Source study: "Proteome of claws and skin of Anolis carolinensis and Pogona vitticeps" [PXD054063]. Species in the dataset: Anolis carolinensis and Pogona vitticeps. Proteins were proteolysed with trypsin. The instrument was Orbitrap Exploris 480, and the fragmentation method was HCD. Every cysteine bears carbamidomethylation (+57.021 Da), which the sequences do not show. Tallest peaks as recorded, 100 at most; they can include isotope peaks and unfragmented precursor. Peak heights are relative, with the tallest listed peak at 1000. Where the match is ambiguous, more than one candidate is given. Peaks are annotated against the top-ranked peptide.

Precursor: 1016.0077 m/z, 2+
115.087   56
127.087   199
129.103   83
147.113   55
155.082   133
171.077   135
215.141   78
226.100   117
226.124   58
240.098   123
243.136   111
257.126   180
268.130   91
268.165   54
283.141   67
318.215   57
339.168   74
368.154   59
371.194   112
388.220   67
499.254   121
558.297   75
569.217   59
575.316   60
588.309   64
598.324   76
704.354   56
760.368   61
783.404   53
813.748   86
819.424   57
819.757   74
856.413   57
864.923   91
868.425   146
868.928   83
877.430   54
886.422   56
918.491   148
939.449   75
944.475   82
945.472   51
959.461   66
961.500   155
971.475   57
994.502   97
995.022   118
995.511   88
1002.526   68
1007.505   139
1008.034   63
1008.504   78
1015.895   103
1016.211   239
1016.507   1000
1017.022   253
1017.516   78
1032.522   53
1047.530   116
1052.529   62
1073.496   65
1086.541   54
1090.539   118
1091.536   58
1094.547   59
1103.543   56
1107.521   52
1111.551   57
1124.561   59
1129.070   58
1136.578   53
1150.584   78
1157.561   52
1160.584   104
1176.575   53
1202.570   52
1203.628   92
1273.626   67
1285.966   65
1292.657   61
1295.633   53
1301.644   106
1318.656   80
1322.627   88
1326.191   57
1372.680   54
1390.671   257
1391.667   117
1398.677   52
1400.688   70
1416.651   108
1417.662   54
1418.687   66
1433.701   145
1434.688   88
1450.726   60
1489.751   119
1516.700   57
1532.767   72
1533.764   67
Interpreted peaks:
* 147.113 = y1
* 318.215 = y2
* 575.316 = y4
* 704.354 = y5
* 961.500 = y8
* 1090.539 = y9
* 1203.628 = y10
* 1318.656 = y11
* 1532.767 = y13
* 959.461 = y16(2+)
* 243.136 = b2
* 371.194 = b3
* 499.254 = b4
* 598.324 = b5
* 129.103 = y1-18
* 558.297 = y4-17
* 944.475 = y8-17
* 1301.644 = y11-17
* 1416.651 = y12-17
* 886.422 = y15-17(2+)
* 215.141 = a2
* 945.472 = y8-17 13C
* 1091.536 = y9 13C
* 1417.662 = y12-17 13C
* 1533.764 = y13 13C
Potential peptides:
  LEQQVDDLEGSLEQEK[Carbamyl]K [0.90]
Mods: carbamylation on K16; Mass error: +10.1 ppm; Share of listed intensity explained: 22%; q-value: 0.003; Stretches of unproven order: G10-L12, Q14-E15